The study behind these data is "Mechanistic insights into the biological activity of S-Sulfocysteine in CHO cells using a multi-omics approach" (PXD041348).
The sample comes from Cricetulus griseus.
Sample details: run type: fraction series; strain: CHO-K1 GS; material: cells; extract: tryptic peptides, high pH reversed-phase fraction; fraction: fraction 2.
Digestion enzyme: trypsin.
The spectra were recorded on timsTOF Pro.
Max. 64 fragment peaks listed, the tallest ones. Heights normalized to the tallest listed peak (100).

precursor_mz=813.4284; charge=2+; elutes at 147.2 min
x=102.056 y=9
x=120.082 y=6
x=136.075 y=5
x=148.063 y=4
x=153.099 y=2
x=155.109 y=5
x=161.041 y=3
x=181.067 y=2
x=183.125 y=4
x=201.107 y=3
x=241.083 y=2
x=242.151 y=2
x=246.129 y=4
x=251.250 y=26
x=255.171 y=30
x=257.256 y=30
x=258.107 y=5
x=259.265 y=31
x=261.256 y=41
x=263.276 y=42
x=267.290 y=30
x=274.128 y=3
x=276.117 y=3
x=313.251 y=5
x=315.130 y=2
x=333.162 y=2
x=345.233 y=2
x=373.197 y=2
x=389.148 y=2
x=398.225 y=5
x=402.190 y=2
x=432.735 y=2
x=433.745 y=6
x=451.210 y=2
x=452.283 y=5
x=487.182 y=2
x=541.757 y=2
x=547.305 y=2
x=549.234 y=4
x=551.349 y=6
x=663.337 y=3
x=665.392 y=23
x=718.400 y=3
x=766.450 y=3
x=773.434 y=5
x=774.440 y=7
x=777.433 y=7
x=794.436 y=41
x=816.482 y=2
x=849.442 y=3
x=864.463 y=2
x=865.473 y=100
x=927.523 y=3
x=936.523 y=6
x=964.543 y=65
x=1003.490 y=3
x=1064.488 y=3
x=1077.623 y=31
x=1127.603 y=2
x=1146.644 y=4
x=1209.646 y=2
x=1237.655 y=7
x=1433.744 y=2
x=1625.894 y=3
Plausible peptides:
  [+304.2071]-FVNEAVLC[+57.0215]LQE [almost certain, 99%]
Modified residues: a TMTpro tag on the N-terminus and carbamidomethylation on C8
Formula: C66[13C]7H117N15[15N]2O22S
Theoretical neutral mass: 1624.8455 Da
Intensity explained: 47%
Cleavages seen: 10 of 10
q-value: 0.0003
From protein: Trifunctional enzyme subunit alpha, mitochondrial (Hadha, G3GXQ3)
Residues: 681-691
Protein's organism: Cricetulus griseus
Specificity: one end was not made by the enzyme
Labelled peaks:
mz,ion
102.06,immonium E
120.08,immonium F
148.06,y(1)
242.15,internal-LQ
258.11,y(2)-H2O
276.12,y(2)
315.13,internal-NEA
452.28,b(1)
549.23,y(4)
551.35,b(2)
665.39,b(3)
794.44,b(4)
865.47,b(5)
964.54,b(6)
1077.62,b(7)
1237.66,b(8)